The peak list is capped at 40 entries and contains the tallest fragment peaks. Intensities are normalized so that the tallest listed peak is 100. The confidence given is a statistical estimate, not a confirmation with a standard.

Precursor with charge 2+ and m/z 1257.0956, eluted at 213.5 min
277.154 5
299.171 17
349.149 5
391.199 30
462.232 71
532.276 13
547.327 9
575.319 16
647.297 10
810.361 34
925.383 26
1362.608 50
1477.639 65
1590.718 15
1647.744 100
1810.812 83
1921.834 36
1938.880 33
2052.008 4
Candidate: LYNAIQYGIDGN[Ammonia-loss]GLIDYDEVER
ID confidence: fair
Neutral mass: 2512.177 Da
Peaks accounted for:
b2: 277.15
NAI internal: 299.17
YNA internal: 349.15
b3: 391.20
b4: 462.23
y4: 532.28
b5: 575.32
y5: 647.30
y6: 810.36
y7: 925.38
b13: 1362.61
y13: 1477.64
y14: 1590.72
y15: 1647.74
y16: 1810.81
y17-NH3: 1921.83
y17: 1938.88

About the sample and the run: Sample from Pseudomonas putida KT2440. Conditions of this sample: strain: PaW85 (KT2440 isogenic); material: whole cells; genotype: truA deletion; medium: M9 glucose + casamino acids; time: mid-log phase. Digestion: trypsin. MS/MS acquired on LTQ Orbitrap XL.